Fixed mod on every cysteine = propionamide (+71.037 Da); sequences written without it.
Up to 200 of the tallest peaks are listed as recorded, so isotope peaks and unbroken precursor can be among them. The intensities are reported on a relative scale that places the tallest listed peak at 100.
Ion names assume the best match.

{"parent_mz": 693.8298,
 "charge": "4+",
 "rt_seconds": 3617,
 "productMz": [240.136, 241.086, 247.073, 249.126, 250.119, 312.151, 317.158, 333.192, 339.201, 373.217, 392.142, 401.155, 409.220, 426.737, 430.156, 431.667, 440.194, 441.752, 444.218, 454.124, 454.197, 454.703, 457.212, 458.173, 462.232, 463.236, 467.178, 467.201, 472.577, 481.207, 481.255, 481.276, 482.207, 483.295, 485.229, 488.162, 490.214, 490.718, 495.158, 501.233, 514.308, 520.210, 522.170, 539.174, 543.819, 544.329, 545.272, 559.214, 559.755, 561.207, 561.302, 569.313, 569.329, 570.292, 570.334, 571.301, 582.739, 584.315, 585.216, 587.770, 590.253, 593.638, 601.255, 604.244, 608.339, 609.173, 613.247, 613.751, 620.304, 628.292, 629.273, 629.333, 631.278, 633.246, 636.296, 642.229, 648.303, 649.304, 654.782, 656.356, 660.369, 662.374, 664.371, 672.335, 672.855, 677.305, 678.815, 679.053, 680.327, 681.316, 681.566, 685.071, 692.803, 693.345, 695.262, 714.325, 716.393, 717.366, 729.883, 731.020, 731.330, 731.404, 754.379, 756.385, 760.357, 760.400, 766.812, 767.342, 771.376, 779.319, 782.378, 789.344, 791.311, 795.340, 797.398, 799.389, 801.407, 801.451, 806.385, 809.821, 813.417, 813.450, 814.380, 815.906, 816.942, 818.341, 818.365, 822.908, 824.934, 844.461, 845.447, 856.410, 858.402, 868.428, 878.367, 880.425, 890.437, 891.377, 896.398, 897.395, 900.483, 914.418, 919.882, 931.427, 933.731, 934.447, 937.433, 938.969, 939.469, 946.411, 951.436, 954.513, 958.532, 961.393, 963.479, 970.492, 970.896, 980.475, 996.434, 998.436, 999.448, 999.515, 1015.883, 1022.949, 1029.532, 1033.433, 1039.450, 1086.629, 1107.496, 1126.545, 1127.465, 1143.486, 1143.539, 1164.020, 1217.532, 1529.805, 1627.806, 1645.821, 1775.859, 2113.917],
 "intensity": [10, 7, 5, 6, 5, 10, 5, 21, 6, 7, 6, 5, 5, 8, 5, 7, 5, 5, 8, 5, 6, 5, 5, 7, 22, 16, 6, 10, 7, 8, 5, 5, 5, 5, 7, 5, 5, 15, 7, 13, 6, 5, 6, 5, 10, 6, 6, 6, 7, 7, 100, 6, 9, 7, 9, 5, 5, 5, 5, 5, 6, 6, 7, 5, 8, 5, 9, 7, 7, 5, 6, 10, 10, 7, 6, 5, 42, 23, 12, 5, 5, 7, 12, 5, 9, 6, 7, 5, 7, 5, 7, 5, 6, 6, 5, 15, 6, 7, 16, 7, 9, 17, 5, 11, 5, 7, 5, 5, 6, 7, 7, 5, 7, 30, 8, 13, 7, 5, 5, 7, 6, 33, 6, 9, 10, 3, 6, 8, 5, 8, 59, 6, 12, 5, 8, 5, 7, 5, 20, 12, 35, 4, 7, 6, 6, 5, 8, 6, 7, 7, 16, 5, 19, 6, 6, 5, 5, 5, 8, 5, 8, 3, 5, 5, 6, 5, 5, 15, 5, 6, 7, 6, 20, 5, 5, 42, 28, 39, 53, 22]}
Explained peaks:
b2-NH3	240.136
int. MD	247.073
y3	333.192
int. DANE	430.156
y4-H2O	444.218
y4	462.232
b8-H2O 2+	490.214
b4	501.233
y10 2+	543.819
y5	561.302
y11 2+	608.339
b10-H2O 2+	613.247
b10-H2O 2+ 13C	613.751
a5	620.304
b5-NH3	631.278
b5	648.303
b5 13C	649.304
y6	660.369
y12 2+	672.855
y13 2+	729.883
y7	731.404
y14-H2O 2+	756.385
a6	767.342
b13 2+	779.319
b6	795.340
y15 2+	822.908
y8	845.447
b7-H2O	878.367
b7	896.398
b7 13C	897.395
y17 2+	938.969
y17 2+ 13C	939.469
y9	958.532
y18-H2O 2+	980.475
y10	1086.629
y14	1529.805
y15-NH3	1627.806
y16	1775.859
ID: KQEDFM[+15.9949]TTMDANEEKINAVVETGR
Estimated confidence: 99%
Also possible: n/a
Chemical formula: C114H186N32O44S2
Monoisotopic mass: 2771.2742 Da
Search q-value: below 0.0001
Organism: Homo sapiens
Measured neutral mass: 2771.290 Da
Residues the ladder does not order: K1-D4, T22-R24

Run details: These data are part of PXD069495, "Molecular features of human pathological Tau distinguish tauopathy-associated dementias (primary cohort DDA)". The specimen is from Homo sapiens. Conditions of this sample: material: cerebral cortex; clinical group: Alzheimer disease; extract: sarkosyl-insoluble fraction. Peptides were generated by digestion with trypsin. Spectrometer: timsTOF Pro.